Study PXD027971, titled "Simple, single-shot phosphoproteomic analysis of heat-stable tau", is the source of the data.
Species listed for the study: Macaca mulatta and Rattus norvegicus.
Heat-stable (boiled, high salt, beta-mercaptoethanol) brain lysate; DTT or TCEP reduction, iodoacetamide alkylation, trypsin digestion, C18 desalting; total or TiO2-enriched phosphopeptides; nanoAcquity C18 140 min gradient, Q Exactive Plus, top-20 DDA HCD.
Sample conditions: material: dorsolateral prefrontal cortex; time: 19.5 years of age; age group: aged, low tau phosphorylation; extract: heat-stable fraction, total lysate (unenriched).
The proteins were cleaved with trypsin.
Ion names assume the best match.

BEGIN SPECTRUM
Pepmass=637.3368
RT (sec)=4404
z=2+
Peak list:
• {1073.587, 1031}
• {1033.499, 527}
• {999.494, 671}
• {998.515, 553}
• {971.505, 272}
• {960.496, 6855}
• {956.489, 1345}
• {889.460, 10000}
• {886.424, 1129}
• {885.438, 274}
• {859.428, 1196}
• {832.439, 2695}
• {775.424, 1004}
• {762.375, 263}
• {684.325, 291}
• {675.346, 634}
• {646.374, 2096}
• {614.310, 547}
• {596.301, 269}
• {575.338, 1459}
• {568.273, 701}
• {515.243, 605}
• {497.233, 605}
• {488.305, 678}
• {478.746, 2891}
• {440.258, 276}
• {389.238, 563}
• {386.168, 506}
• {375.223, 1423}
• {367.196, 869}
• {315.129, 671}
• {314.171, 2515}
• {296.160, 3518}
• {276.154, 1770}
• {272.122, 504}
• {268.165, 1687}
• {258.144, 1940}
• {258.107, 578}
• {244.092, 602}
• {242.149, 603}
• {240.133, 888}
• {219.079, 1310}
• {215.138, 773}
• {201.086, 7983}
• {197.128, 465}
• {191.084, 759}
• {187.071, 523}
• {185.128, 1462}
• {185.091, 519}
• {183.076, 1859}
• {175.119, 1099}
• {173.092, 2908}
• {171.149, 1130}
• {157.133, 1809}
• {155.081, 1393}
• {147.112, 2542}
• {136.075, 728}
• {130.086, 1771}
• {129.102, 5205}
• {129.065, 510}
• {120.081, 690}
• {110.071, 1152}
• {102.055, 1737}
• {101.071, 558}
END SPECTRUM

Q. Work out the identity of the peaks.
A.
  147.11 y1 +K
  276.15 y2 +E
  375.22 y3 +V
  488.31 y4 +L
  575.34 y5 +S
  646.37 y6 +A
  775.42 y7 +E
  832.44 y8 +G
  889.46 y9 +G
  960.50 y10 +A
  1073.59 y11 +L
  201.09 b2 +EA
  314.17 b3 +L
  998.52 b11
  129.10 y1-H2O
  130.09 y1-NH3
  258.14 y2-H2O
  183.08 b2-H2O
  296.16 b3-H2O
  367.20 b4-H2O
  102.06 a1
  173.09 a2
  101.07 AG-CO internal
  129.07 AG internal
  157.13 AL-CO internal
  185.13 AL internal
  187.07 GE internal
  242.15 LAG internal
  244.09 GGE internal
  258.11 GEA internal
  315.13 AGGE internal

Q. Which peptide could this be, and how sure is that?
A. EALAGGEASLVEK (almost certain)